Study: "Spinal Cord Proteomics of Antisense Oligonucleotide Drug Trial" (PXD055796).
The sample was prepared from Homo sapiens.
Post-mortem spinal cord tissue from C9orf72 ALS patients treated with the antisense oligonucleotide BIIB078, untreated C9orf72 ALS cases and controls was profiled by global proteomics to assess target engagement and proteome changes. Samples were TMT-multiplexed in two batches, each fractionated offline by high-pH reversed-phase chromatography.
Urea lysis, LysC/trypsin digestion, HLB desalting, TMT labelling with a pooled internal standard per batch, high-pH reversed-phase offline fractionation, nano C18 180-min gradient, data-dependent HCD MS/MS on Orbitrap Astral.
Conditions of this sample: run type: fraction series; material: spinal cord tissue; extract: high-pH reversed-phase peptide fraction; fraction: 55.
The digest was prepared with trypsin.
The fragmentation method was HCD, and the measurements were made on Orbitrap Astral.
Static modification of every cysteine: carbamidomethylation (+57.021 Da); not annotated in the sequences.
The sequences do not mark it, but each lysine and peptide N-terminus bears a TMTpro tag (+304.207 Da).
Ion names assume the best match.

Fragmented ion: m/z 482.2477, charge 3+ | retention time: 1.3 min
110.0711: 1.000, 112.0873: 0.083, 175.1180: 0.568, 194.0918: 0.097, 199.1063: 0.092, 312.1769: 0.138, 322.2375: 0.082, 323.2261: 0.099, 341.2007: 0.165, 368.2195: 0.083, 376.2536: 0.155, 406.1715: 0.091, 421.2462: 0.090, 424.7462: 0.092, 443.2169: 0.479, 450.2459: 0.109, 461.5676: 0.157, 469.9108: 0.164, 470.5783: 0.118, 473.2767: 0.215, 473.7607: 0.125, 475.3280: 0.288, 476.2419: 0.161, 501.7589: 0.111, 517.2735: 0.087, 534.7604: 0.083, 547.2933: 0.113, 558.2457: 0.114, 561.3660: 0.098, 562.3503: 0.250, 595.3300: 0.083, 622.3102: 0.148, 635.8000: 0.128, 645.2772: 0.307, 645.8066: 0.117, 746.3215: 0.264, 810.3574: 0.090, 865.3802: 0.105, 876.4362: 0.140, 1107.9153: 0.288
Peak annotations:
175.1180 → y1 +R
312.1769 → y2 +H
443.2169 → y3 +M
558.2457 → y4 +D
645.2772 → y5 +S
746.3215 → y6 +T
376.2536 → b1 +A
475.3280 → b2 +V
562.3503 → b3 +S
501.7589 → b7(2+)
635.8000 → b9(2+) +MH
865.3802 → y7-18
341.2007 → b4-18(2+)
476.2419 → precursor-18(3+)
110.0711 → Imm-H
112.0873 → Imm-R-17
Likeliest peptide: AVSHTSDMHR
Probability: 99%
Competing matches: none found
Modifications: only the fixed ones
Elemental formula: C53[13C]7H98N18[15N]2O19S
Error: -0.0 ppm
Share of listed intensity explained: 60%
Cleavages seen: 9 of 9
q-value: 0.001
Species: Homo sapiens
Precursor neutral mass: 1443.721 Da
Stretches of unproven order: none